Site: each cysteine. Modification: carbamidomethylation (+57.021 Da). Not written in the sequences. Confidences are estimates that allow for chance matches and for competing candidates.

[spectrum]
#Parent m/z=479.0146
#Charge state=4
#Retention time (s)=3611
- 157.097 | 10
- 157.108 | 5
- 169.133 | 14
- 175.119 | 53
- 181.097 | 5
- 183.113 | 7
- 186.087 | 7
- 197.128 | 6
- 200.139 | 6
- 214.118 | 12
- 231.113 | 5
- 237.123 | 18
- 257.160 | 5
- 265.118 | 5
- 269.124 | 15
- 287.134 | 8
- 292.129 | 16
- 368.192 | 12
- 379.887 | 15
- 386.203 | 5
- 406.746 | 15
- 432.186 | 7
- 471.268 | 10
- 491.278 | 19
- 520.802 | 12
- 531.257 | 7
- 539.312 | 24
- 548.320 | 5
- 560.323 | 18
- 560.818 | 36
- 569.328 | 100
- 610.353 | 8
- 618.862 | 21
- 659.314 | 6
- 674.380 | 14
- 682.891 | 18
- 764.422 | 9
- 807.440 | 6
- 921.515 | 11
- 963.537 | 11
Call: VGGATYQVPVEVRPERR (0.99)
Mods: none; Chemical formula: C83H137N27O25; Calculated mass: 1912.0279 Da; Precursor error: +0.7 ppm; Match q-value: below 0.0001; From protein: Small ribosomal subunit protein uS7 (rpsG, Q5LMR3); Neutral mass: 1912.029 Da
Peak identities: b2 (157.097); y1-H2O (157.108); internal VP-CO (169.133); y1 (175.119); internal GGA (186.087); internal VP (197.128); b3 (214.118); internal TY-CO (237.123); internal TY (265.118); internal GGAT (287.134); internal YQ (292.129); b5-H2O (368.192); y9+++ (379.887); b5 (386.203); y6++ (406.746); y7++ (471.268); y8++ (520.802); b6-H2O (531.257); y9-H2O++ (560.323); y9-NH3++ (560.818); y9++ (569.328); y10-NH3++ (610.353); y10++ (618.862); b7-H2O (659.314); y11-NH3++ (674.380); y11++ (682.891); y12++ (764.422)

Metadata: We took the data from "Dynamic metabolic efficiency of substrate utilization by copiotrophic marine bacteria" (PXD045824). The study's record names Alteromonas macleodii and Ruegeria pomeroyi DSS-3. Recorded for this sample: strain: DSS-3; material: cells; medium: glucose + acetate. Cleavage enzyme: trypsin. MS used: Orbitrap Fusion.